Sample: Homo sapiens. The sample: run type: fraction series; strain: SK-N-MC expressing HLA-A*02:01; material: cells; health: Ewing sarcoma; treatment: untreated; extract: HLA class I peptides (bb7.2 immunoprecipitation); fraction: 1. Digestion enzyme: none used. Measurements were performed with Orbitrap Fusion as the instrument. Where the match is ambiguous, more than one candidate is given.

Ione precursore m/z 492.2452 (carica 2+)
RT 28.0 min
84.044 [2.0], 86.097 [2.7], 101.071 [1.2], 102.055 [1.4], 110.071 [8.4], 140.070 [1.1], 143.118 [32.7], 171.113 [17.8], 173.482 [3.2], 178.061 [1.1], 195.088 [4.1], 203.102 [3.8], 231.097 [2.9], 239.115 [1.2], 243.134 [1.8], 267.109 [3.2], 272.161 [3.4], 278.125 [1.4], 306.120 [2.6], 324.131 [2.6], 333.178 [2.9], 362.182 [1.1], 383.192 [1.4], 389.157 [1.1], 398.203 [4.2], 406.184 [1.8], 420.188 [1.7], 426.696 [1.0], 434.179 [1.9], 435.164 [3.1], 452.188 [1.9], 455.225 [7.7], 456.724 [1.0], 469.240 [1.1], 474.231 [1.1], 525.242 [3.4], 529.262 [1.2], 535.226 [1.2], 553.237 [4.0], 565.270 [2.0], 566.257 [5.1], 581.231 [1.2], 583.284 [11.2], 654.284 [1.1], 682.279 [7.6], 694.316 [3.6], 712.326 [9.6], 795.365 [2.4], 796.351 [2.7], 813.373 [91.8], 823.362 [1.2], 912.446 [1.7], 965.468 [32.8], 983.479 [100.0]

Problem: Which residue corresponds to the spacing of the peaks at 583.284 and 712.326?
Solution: A difference of 129.042 is observed; it matches glutamate (E), residue mass 129.043.

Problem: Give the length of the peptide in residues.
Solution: It has 9 residues.

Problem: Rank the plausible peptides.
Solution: AVTEQGHEL
How sure: firm

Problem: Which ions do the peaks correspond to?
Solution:
m/z 84.044: imm. E-H2O
m/z 86.097: imm. L/I
m/z 101.071: imm. Q
m/z 102.055: imm. E
m/z 110.071: imm. H
m/z 143.118: a(2)
m/z 171.113: b(2)
m/z 195.088: internal-GH
m/z 203.102: internal-TE-CO
m/z 231.097: internal-TE
m/z 239.115: internal-HE-CO
m/z 243.134: y(2)-H2O
m/z 267.109: internal-HE
m/z 272.161: b(3)
m/z 306.120: internal-GHE-H2O
m/z 324.131: internal-GHE
m/z 383.192: b(4)-H2O
m/z 398.203: y(3)
m/z 426.696: b(8)++
m/z 452.188: internal-EQGH
m/z 455.225: y(4)
m/z 456.724: y(8)++
m/z 529.262: b(5)
m/z 565.270: y(5)-H2O
m/z 566.257: y(5)-NH3
m/z 583.284: y(5)
m/z 694.316: y(6)-H2O
m/z 712.326: y(6)
m/z 795.365: y(7)-H2O
m/z 796.351: y(7)-NH3
m/z 813.373: y(7)
m/z 912.446: y(8)
m/z 983.479: prec

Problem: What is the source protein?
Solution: 14-3-3 protein beta/alpha (YWHAB, P31946), residues 30 to 38.